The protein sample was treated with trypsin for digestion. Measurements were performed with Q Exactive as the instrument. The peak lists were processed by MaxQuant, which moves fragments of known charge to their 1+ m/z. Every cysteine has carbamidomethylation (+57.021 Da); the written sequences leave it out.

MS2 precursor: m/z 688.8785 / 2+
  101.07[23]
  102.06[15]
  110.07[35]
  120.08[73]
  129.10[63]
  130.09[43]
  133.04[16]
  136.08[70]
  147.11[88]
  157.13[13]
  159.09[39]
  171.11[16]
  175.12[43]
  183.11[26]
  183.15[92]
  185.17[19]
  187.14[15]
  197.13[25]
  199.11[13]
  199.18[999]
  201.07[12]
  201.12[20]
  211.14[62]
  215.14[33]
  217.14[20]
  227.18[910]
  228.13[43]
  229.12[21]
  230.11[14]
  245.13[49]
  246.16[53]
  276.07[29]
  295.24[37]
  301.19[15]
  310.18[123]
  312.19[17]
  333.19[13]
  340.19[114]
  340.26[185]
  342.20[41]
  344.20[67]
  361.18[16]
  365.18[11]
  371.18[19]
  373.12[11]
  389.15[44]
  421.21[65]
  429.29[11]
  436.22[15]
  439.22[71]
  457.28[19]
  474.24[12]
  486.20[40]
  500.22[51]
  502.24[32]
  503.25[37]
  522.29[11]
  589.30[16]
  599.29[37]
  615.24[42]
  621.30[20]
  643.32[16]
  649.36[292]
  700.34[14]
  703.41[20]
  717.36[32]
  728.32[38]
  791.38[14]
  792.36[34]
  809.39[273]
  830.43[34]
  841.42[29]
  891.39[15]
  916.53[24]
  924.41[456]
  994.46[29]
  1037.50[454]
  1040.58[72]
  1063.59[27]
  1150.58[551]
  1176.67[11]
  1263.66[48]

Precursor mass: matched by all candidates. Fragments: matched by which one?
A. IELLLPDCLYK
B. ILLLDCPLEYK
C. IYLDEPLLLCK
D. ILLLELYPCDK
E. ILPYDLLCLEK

Candidate B: ILLLDCPLEYK.

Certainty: 0.99
Peak annotations:
y1 147.11
y2 310.18
y3 439.22
y5 649.36
y6 809.39
y7 924.41
y8 1037.50
y9 1150.58
y10 1263.66
b2 227.18
b3 340.26
y1-H2O 129.10
y1-NH3 130.09
y3-H2O 421.21
y6-H2O 791.38
y6-NH3 792.36
a2 199.18
int PL-CO 183.15
int LD-CO 201.12
int PL 211.14
int LD 229.12
int DC 276.07
int PLE 340.19
int LLD 342.20
int CPL 371.18
int DCP 373.12
int LDC 389.15
int LDCP 486.20
int CPLE 500.22
int LLDC 502.24
int PLEY 503.25
imm E 102.06
imm C(cam) 133.04
imm Y 136.08